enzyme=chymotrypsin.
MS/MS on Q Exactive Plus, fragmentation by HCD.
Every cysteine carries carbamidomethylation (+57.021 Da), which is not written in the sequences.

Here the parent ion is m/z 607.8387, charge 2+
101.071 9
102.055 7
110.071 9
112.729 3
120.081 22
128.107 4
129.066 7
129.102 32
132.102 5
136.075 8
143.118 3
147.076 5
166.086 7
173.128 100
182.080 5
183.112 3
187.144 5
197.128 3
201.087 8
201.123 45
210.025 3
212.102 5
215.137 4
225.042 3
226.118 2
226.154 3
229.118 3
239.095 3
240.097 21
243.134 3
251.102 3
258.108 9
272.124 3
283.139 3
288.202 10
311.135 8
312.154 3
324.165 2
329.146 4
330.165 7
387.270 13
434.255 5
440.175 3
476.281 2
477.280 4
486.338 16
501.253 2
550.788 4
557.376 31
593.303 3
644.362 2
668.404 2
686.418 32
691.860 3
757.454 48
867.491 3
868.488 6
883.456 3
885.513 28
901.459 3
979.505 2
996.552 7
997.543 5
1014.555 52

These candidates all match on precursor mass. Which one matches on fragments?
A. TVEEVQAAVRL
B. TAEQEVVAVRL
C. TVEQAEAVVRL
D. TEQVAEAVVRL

Answer: C

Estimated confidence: confident
Assignments:
ion	m/z
immonium Q	101.071
immonium E	102.055
y(1)	132.102
a(2)	173.128
b(2)-H2O	183.112
AE internal	201.087
b(2)	201.123
VE internal	229.118
EQ-H2O internal	240.097
EQ internal	258.108
AEA internal	272.124
y(2)	288.202
EQA-H2O internal	311.135
b(3)-H2O	312.154
EQA internal	329.146
b(3)	330.165
y(3)	387.270
y(8)-H2O²⁺	434.255
y(4)	486.338
y(5)	557.376
y(6)-H2O	668.404
y(6)	686.418
y(7)	757.454
y(8)-NH3	868.488
y(8)	885.513
y(9)-H2O	996.552
y(9)	1014.555